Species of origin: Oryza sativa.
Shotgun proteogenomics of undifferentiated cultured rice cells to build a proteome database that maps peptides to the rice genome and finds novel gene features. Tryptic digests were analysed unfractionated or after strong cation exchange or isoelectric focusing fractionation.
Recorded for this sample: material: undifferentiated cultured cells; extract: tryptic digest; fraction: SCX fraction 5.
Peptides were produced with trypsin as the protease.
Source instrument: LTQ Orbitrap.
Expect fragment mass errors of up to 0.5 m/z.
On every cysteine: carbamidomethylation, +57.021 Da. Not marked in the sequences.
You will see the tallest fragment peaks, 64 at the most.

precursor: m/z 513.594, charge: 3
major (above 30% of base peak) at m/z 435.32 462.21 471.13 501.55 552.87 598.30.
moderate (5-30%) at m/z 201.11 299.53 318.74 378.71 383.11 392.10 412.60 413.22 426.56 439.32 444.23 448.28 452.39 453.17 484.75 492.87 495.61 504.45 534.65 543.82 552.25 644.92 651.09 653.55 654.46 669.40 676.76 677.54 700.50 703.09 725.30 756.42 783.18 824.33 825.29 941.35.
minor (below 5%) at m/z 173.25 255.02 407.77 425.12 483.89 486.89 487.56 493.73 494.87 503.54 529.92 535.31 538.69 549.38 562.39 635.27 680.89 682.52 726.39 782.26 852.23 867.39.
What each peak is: y3 at 435.32, y4 at 598.30, y5 at 669.40, y6 at 756.42, y6^2 at 378.71, b5 at 452.39, b8^2 at 392.10, b10 at 941.35, b10^2 at 471.13, b11^2 at 552.87, b10-18^2 at 462.21, b11-18^2 at 543.82
Putative peptide: HSGGITTESAYPYR
Estimated confidence: 99%
Modified residues: none | Calculated mass: 1537.7161 Da | Share of listed intensity explained: 49% | Cleavages seen: 5 of 13 | From protein: Cysteine endopeptidase Rep1 (REP1, Q7F3A8) | Location: 212-225 | Measured neutral mass: 1537.760 Da